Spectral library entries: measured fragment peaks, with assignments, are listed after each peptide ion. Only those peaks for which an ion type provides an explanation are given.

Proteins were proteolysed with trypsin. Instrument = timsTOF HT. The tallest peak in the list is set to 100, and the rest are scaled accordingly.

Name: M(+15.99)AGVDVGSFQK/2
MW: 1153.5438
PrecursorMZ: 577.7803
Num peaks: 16
219.083 4 b2
276.100 6 b3
422.243 9 y3
490.193 10 b5
509.270 21 y4
549.268 6 y5-NH3
566.294 47 y5
568.773 18 precursor-H2O++
569.260 4 precursor-NH3++
589.273 5 b6
665.365 36 y6
780.390 97 y7
879.457 26 y8
936.483 62 y9
1007.514 13 y10
1154.554 100 precursor
Confidence: almost certain